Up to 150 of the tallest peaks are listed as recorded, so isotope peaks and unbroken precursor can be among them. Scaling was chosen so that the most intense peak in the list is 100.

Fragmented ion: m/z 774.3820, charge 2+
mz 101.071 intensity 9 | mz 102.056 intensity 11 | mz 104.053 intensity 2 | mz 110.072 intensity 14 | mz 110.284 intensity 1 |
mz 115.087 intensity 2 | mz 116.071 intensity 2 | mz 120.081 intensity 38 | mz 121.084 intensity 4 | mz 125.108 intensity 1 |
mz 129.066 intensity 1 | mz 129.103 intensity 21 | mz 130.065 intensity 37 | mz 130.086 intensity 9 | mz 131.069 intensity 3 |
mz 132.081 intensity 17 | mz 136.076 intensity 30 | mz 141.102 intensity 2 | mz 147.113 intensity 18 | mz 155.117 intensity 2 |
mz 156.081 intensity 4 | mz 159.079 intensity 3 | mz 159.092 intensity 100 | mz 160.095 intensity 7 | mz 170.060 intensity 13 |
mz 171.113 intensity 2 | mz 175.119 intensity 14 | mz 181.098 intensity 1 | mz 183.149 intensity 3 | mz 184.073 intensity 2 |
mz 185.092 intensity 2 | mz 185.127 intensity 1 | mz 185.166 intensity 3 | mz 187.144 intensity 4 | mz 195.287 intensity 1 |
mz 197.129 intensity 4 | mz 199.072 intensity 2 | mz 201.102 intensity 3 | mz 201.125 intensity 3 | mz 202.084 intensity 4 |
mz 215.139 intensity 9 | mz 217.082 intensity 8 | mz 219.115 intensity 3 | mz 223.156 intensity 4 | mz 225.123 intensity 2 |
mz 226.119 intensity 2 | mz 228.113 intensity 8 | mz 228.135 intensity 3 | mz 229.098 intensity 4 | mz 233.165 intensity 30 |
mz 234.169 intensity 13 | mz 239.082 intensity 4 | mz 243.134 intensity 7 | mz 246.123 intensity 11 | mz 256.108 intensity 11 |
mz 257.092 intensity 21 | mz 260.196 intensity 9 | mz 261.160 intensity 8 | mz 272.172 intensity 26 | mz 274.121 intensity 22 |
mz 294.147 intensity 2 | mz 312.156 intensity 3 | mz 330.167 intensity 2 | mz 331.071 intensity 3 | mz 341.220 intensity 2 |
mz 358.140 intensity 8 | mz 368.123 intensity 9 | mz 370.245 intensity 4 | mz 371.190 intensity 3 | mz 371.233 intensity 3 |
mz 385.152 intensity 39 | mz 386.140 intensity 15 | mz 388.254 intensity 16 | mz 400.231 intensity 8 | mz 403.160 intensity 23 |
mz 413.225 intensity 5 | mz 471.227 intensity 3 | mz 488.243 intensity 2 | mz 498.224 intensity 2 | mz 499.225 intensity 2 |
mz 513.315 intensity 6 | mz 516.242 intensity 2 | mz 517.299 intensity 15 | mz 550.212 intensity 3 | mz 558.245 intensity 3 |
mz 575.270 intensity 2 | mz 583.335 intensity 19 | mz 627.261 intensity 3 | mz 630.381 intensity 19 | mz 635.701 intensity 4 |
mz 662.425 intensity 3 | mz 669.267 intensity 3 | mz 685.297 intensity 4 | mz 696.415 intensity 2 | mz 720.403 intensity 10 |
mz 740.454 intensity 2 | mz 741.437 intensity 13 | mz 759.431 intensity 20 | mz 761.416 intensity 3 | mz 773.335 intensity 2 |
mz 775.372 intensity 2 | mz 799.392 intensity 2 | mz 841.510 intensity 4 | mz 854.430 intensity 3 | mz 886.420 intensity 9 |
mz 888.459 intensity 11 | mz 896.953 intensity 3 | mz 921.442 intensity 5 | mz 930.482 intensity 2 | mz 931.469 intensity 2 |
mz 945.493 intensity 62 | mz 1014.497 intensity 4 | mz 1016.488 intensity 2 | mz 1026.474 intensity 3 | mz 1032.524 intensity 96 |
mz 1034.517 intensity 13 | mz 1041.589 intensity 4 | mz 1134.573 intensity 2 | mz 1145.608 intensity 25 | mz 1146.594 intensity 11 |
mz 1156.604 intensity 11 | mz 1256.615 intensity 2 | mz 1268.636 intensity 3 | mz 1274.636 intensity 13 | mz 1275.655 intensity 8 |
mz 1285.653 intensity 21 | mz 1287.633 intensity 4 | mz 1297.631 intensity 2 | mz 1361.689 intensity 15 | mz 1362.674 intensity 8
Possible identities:
1. WSELSGEELEQLK (0.99)
Molecular formula: C68H106N16O25; Theoretical neutral mass: 1546.7515 Da; Mass error: -1.3 ppm; Matched intensity: 51%; Cleavages seen: 12 of 12; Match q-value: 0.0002; From protein: Enkurin domain-containing protein (Tb11.02.2490, Q385T0); Residues: 202-214; Precursor neutral mass: 1546.749 Da
Interpreted peaks:
- 159.09: immonium W
- 1032.52: y9
- 945.49: y8
- 385.15: b3-H2O
- 1145.61: y10
- 403.16: b3
- 274.12: b2
- 129.10: y1-H2O
- 759.43: y6
- 630.38: y5
- 147.11: y1
- 388.25: y3
- 1361.69: y12
- 517.30: y4
- 1274.64: y11
- 256.11: b2-H2O
- 246.12: a2
- 888.46: y7
- 102.06: immonium E
- 101.07: immonium Q
- 260.20: y2
- 130.09: y1-NH3
- 215.14: internal EL-CO
- 217.08: internal SE
- 160.10: immonium W+i
- 243.13: internal EL
- 1014.50: y9-H2O
- 370.25: y3-H2O
- 371.19: internal LEQ
- 312.16: internal SEL-H2O
- 371.23: y3-NH3
- 201.13: internal LS
- 1256.62: y11-H2O
- 225.12: internal EL-H2O
- 330.17: internal SEL
- 199.07: internal SE-H2O
- 516.24: b4

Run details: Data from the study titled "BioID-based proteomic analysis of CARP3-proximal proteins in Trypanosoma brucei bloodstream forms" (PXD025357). The analysed material came from Trypanosoma brucei. Sample details: material: cells; time: bloodstream form. Digestion enzyme: trypsin. What were the spectra measured on? Q Exactive. Fragment peaks have been charge-reduced to 1+ wherever their charge could be determined.